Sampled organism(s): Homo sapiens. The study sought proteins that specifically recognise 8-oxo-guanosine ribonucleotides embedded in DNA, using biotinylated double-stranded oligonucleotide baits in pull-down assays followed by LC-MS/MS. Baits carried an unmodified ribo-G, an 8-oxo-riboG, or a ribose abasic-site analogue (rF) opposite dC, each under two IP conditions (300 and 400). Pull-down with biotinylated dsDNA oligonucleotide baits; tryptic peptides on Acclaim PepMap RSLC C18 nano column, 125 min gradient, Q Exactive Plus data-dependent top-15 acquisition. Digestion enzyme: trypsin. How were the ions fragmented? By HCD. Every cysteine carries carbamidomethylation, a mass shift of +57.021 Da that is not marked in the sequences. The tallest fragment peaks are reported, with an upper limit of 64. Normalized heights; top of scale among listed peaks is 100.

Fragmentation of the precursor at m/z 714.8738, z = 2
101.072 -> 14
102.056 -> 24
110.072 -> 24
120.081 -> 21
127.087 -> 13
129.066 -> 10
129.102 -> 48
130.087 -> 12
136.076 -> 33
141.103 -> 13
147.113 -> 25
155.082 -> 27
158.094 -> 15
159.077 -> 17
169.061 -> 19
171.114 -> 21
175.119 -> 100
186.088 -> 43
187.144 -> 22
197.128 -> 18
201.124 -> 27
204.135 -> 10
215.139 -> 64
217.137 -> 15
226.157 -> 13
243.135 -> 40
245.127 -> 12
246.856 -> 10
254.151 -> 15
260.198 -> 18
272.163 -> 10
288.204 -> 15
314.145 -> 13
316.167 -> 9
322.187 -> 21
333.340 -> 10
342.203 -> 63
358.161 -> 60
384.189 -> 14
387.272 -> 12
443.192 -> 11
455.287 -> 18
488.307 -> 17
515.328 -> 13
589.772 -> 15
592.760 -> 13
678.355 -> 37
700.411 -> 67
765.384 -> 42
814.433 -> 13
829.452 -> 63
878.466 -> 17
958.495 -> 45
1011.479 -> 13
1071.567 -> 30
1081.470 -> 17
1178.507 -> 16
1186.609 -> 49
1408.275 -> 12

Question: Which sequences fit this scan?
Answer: IEDLEEGQQVIR, high, 99%

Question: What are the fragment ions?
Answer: {"101.072": "immonium Q", "102.056": "immonium E", "158.094": "y1-NH3", "175.119": "y1", "215.139": "a2", "243.135": "b2", "288.204": "y2", "314.145": "internal-GQQ", "358.161": "b3", "387.272": "y3", "443.192": "internal-EGQQ", "515.328": "y4", "700.411": "y6", "829.452": "y7", "958.495": "y8", "1186.609": "y10"}

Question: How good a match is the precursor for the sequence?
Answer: The calculated m/z is 714.8701, so the error is +5.2 ppm.

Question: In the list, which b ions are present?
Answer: b2 and b3.